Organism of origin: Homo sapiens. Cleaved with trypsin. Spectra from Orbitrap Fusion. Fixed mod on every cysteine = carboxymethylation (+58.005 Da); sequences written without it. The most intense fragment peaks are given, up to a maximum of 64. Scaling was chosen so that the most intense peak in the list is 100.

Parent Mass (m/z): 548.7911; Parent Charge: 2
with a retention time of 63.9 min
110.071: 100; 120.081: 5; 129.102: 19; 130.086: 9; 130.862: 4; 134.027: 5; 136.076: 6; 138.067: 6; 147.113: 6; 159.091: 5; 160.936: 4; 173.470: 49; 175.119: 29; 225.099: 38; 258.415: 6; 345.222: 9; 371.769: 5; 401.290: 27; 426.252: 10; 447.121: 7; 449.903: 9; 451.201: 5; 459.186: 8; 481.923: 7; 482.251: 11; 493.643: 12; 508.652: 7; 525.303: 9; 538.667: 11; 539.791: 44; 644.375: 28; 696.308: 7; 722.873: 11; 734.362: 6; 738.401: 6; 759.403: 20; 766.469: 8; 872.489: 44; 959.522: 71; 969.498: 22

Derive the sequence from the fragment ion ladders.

The neutral mass calculated from the precursor m/z 548.7911 and charge 2+ is 1095.568 Da.

From a start of water plus a proton (19.018), the y ions read from the C-terminal end:
y1 175.119: +156.101 = R
y3 401.290: +226.171 = a mass that would fit L/I + L/I
y5 644.375: +243.085 = a gap consistent with D + Q, or E + N, or G + W
y6 759.403: +115.028 = D
y7 872.489: +113.086 = L/I
y8 959.522: +87.033 = S
Whole peptide (MH+) minus the last y ion: 137.05 = H

b series from the N-terminal end, starting value H+ (1.007):
b2 225.099: +224.092 = a gap consistent with H + S
b 696.308: +471.209 = a gap, not read here
Between the last b ion and the whole peptide (MH+ - H2O): 382.26 = a gap, not read here

What the steps support is HSLD<gap 243.085><gap 226.171>R; they leave the rest open. L = Leu or Ile.

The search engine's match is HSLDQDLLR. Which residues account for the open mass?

- QD: calculated 243.086, observed 243.085
- LL: calculated 226.168, observed 226.171
Total: 1095.567 Da calculated, 1095.568 Da from the precursor.

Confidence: confident, 99%
Fragment ions: 175.119 = y1 | 401.290 = y3 | 644.375 = y5 | 759.403 = y6 | 872.489 = y7 | 959.522 = y8 | 225.099 = b2 | 696.308 = b6 | 539.791 = prec-18^2 | 110.071 = imm(H)